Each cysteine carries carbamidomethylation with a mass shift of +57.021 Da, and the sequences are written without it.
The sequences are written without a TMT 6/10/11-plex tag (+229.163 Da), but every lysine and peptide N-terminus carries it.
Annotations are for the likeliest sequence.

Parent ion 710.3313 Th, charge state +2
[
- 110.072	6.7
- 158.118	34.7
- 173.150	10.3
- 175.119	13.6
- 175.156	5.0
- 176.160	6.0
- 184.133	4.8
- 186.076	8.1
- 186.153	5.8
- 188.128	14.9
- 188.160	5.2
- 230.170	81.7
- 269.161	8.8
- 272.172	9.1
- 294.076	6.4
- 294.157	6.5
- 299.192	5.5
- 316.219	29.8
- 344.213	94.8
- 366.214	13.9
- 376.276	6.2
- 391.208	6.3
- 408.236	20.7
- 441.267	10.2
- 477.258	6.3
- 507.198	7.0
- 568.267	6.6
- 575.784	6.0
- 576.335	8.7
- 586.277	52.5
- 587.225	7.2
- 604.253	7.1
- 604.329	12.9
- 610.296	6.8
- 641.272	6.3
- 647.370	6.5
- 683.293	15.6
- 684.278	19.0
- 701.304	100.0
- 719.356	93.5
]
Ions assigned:
y2: 294.076
y4: 507.198
y5: 604.253
y6: 701.304
b1: 344.213
b2: 441.267
b3: 604.329
b4: 719.356
y5-NH3: 587.225
y6-H2O: 683.293
y6-NH3: 684.278
a1: 316.219
a3: 576.335
int(PPGR): 408.236
int(PPGRC): 568.267
intact tag: 230.170
Ranking:
- NPYDPPGRCD, 99%
Modifications: only the fixed ones
Calculated mass: 1418.6452 Da
Mass error: +2.0 ppm
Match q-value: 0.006
Protein match: Titin (Ttn, A2ASS6)
Residues: 21272-21281
Taxon: Mus musculus
Neutral mass: 1418.648 Da
Peptide ends: one end was not made by the enzyme
Stretches of unproven order: G7-R8, C9-D10

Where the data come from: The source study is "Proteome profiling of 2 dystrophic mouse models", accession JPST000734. The sample was taken from Mus musculus. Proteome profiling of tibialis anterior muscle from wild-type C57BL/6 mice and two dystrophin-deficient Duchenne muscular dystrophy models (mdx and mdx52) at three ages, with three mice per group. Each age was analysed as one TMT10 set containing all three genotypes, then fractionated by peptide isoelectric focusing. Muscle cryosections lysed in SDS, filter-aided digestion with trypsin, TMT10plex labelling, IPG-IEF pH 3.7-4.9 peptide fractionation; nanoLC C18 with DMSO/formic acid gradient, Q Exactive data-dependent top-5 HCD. Recorded for this sample: strain: C57BL/6 background; material: tibialis anterior muscle; health: mixed: healthy and Duchenne muscular dystrophy models; time: 16 weeks of age; multiplexed genotypes: wild type, mdx, mdx52 (3 mice each); fraction: IEF fraction 34. Protein cleavage by trypsin. The peptide ions were fragmented by HCD; the mass spectrometer was Q Exactive.